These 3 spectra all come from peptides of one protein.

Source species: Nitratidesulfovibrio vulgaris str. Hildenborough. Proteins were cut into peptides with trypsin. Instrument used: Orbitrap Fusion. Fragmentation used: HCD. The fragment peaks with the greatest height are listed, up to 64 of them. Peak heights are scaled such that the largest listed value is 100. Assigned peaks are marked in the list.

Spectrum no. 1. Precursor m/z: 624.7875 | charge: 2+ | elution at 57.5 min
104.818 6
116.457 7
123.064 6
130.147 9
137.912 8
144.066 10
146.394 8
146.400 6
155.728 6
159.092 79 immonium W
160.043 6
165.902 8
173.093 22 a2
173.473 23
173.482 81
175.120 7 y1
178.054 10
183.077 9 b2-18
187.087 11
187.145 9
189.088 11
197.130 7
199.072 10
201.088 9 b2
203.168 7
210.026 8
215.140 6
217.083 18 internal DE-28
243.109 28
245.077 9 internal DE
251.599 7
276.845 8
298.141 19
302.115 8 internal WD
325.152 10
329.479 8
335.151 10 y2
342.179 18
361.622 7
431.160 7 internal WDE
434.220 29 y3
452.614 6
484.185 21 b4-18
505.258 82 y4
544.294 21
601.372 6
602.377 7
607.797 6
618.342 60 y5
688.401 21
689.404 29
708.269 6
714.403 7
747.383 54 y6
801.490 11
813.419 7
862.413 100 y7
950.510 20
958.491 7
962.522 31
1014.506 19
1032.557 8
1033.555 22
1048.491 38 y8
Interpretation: EAWDELAVC(cam)R (prob. 0.99)
Likely also present: LTAC(cam)ISEAIIR, charge 2, m/z 623.84; its peaks: b2 215.14 | y5 601.37 | y6 688.40 | y7 801.49 | y9 1032.56

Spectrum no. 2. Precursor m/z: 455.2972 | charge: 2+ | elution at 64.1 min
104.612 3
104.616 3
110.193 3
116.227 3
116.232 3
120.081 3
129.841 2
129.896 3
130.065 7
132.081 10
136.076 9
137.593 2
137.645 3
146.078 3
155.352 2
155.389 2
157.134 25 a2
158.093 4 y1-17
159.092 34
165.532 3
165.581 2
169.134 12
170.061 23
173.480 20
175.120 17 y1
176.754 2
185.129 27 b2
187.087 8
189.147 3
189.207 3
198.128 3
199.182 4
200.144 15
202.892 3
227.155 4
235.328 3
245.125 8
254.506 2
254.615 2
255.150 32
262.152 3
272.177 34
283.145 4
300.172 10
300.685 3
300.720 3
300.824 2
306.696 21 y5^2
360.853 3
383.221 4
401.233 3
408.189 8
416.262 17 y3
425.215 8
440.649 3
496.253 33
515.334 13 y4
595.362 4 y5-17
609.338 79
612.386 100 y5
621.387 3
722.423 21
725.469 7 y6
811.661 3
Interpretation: ALIPVLQR (prob. 0.99)
Likely also present: WLIAYSR, charge 2, m/z 454.75; its peaks: y2 262.15 | b2 300.17 | y3 425.22 | y4 496.25 | y5 609.34 | y6 722.42

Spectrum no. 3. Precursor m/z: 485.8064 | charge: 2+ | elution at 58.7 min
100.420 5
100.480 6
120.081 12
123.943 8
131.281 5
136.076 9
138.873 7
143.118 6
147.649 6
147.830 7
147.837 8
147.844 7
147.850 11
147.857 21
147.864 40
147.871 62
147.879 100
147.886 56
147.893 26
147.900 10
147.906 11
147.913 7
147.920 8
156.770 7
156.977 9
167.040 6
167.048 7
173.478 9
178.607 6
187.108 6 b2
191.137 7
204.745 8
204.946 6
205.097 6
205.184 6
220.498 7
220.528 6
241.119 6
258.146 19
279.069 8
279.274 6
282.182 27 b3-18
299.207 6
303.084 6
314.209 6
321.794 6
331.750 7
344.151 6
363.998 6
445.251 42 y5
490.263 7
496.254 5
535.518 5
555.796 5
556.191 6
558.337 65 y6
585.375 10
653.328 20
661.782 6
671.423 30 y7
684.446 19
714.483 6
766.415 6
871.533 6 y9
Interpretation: VSLILAAAGR (prob. 0.99)

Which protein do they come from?
DNA 3'-5' helicase (DVU_0453, Q72EW5).

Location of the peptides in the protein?
EAWDELAVCR (607-616), ALIPVLQR (826-833), VSLILAAAGR (856-865).

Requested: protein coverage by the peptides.
Residue count: 28 covered of 1070 total (3%).